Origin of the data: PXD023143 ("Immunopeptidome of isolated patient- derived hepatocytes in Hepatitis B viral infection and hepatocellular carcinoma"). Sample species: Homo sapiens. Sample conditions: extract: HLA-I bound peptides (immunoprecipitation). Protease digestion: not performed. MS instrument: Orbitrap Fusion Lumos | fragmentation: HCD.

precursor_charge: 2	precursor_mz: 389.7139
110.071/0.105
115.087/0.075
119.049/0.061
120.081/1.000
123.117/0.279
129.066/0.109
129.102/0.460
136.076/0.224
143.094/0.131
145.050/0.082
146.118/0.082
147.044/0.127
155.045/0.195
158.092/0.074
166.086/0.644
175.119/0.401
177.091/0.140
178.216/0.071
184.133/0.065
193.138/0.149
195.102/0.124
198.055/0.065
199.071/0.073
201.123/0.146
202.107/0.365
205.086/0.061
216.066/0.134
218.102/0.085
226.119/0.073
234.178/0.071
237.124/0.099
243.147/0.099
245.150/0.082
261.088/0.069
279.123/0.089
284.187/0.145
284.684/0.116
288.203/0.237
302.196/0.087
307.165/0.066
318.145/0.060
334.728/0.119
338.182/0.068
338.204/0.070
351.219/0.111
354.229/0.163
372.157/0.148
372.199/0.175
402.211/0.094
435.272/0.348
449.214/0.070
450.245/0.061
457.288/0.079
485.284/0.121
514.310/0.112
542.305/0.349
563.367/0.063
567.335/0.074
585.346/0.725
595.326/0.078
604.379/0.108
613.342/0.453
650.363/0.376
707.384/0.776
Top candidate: AGSRIGAF (prob. 0.99)
Modified residues: none
Chemical formula: C34H55N11O10
Bond coverage: 6 of 7
Protein match: Hydroxymethylglutaryl-CoA synthase, mitochondrial (HMGCS2, P54868)
Residues: 403-410
Protein's organism: Homo sapiens
Precursor neutral mass: 777.413 Da
Ion assignments:
120.081,F immonium
707.384,y7
585.346,a7
166.086,y1
613.342,b7
650.363,y6
542.305,b6
372.199,b4
485.284,b5
514.310,a6
129.066,b2
237.124,y2
243.147,b5(2+)
457.288,a5
595.326,b7-H2O